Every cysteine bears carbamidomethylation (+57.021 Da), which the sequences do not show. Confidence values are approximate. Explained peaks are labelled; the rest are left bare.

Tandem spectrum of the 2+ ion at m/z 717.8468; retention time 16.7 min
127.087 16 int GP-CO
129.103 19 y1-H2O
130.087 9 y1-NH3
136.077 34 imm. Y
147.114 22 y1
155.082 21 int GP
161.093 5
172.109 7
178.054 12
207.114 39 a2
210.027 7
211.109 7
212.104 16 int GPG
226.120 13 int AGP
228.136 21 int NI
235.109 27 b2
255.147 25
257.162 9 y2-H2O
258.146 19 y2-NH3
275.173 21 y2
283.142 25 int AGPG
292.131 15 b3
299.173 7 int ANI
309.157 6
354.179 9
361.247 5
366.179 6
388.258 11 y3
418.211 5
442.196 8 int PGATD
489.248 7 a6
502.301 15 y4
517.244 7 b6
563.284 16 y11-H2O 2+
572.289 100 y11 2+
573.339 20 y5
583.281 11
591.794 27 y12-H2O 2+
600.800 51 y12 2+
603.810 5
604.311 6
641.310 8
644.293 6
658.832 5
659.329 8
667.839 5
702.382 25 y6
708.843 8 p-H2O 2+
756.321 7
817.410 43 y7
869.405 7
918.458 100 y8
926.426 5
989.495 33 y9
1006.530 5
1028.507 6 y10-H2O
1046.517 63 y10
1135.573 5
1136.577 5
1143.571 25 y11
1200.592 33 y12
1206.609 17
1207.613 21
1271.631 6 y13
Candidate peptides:
- YAGPGATDEANIQK: 99%
Modified residues: none
Calculated monoisotopic mass: 1433.6787 Da
Precursor mass error: +0.3 ppm
Matched intensity: 81%
Organism: Kuenenia stuttgartiensis
Measured neutral mass: 1433.679 Da
Order not shown by the fragments: none

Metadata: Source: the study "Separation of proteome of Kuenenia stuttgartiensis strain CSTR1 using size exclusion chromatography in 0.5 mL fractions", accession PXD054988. The sample was obtained from Candidatus Kuenenia stuttgartensis. Sample details: run type: fraction series; strain: CSTR1; material: cell extract; extract: size exclusion fraction F3 (0.5 mL); fraction: F3. The enzyme used for digestion was trypsin. MS/MS on Orbitrap Fusion, fragmentation by HCD.